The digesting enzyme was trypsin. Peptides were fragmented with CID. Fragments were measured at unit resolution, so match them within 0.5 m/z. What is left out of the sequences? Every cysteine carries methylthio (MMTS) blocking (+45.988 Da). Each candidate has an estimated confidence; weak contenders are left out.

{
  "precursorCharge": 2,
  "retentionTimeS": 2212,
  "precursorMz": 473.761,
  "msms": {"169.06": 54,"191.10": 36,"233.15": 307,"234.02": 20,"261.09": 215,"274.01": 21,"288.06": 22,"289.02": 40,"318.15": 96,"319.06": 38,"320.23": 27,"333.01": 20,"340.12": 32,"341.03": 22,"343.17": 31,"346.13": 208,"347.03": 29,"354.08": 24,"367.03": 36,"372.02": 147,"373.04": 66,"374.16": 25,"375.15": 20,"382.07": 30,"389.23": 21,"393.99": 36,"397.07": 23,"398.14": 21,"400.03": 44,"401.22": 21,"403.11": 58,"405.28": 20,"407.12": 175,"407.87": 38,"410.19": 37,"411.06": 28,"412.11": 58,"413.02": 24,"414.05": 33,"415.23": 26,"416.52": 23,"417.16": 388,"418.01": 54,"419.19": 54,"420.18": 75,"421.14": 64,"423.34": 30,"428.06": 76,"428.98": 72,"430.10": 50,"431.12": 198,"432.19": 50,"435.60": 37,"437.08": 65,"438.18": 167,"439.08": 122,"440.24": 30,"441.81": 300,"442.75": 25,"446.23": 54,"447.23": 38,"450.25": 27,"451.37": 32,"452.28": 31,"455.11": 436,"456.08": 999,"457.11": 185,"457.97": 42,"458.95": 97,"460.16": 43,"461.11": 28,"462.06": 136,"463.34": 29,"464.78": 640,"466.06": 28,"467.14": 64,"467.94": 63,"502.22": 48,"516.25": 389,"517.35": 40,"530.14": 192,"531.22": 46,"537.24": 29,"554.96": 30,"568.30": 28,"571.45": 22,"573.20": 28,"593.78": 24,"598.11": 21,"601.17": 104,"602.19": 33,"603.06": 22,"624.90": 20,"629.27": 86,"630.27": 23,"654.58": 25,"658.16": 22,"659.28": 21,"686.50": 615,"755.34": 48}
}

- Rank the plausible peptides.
  M(ox)IGLVAGGGR, 99%

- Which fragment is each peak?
  289.02 [y3], 346.13 [y4], 417.16 [y5], 516.25 [y6], 629.27 [y7], 686.50 [y8], 261.09 [b2], 318.15 [b3], 431.12 [b4], 530.14 [b5], 601.17 [b6], 233.15 [a2], 464.78 [p-H2O++], 418.01 [y5 M+1], 432.19 [b4 M+1], 517.35 [y6 M+1], 531.22 [b5 M+1], 602.19 [b6 M+1]